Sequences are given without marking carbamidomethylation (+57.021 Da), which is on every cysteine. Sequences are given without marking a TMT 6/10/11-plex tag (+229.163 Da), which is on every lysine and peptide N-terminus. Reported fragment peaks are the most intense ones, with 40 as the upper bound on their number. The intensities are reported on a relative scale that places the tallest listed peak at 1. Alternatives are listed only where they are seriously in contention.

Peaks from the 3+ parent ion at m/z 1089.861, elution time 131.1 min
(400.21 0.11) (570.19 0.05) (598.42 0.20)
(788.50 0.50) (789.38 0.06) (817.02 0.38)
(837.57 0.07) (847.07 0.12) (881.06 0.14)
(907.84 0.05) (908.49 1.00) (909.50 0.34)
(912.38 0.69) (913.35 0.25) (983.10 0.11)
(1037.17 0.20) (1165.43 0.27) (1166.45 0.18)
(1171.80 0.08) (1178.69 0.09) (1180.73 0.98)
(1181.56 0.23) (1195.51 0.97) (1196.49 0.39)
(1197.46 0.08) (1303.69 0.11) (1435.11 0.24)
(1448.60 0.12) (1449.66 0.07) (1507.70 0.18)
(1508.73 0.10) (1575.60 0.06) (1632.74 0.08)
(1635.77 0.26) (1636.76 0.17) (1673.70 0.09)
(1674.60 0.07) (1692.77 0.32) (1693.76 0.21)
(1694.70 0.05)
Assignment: GLP(+15.99)GPP(+15.99)GAP(+15.99)GPQGFQGPPGEPGEPGGSGPMGPR (0.35)
Neutral mass: 3266.561 Da
Annotation:
  912.38 y10
  1195.51 y13
  598.42 y13^2
  1575.60 y17
  788.50 y17^2
  1632.74 y18
  817.02 y18^2
  881.06 y19^2
  983.10 y21^2
  1180.73 y25^2
  1435.11 y31^2
  400.21 b2
  570.19 b4
  837.57 b7
  908.49 b8
  1303.69 b12
  1507.70 b14
  1635.77 b15
  1692.77 b16
  847.07 b16^2
  1037.17 b20^2
  1178.69 b23^2
  909.50 b8 isotope
  913.35 y10 isotope
  1196.49 y13 isotope
  1508.73 b14 isotope
  1636.76 b15 isotope
  1693.76 b16 isotope

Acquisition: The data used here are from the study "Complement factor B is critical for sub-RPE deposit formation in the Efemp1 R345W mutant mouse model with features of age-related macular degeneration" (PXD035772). This one is from Mus musculus. Enzyme used for proteolysis: trypsin. MS instrument: Orbitrap Fusion Lumos | fragmentation: CID. Expect fragment mass errors of up to 0.5 m/z.